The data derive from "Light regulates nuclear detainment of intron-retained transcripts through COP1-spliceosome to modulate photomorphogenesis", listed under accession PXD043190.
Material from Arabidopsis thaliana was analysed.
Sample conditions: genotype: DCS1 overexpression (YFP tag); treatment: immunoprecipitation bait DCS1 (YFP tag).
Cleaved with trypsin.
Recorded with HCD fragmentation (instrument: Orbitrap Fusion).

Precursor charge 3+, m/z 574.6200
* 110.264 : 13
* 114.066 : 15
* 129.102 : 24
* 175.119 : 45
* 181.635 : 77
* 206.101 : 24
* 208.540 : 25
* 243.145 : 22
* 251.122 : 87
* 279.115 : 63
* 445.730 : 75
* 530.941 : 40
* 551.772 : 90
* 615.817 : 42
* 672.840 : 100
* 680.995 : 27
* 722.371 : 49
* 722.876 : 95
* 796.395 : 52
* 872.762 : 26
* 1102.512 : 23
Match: MFVNKPDGMIREER, very likely, 90%
Mods: none
Formula: C73H120N22O22S2
Monoisotopic mass: 1720.8389 Da
Matched intensity: 63%
Bonds covered: 7 of 13
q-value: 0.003
Residues the ladder does not order: P6-D7, G8-E13
Ions assigned:
y1	175.119
internal NK	243.145
a2	251.122
b2	279.115
y7^2	445.730
y13^3	530.941
y9^2	551.772
y10^2	615.817
y11^2	672.840
y12^2	722.371
y9	1102.512